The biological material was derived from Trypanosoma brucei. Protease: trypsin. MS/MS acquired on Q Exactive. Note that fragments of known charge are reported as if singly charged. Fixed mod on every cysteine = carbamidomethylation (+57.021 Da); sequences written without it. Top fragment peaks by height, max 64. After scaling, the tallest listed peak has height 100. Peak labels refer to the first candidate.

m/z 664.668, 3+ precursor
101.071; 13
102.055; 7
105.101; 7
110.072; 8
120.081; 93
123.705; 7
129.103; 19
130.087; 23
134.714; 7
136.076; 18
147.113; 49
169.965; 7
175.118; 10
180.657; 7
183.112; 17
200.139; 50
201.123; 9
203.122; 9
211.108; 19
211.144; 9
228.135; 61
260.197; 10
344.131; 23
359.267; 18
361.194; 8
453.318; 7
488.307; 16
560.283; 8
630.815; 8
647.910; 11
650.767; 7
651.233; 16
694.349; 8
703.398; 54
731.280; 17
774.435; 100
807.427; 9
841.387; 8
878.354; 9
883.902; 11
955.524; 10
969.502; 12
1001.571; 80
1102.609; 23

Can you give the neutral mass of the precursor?
Applying (m/z − 1.00728) × 3 yields 1990.982 Da.

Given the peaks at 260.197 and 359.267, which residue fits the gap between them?
Taking the difference yields 99.070, in agreement with valine (V), residue mass 99.068.

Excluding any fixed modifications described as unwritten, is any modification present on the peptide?
No, none.

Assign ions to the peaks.
147.113 (y1 +K); 260.197 (y2 +L); 359.267 (y3 +V); 488.307 (y4 +E); 703.398 (y6 +SQ); 774.435 (y7 +A); 1001.571 (y10 +GGL); 228.135 (b2 +LN); 731.280 (b6); 878.354 (b7 +F); 129.103 (y1-18); 130.087 (y1-17); 211.108 (b2-17); 200.139 (a2); 101.071 (immonium Q); 102.055 (immonium E); 120.081 (immonium F)

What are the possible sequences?
LNPMDCFIGGLASQEVLK (0.99)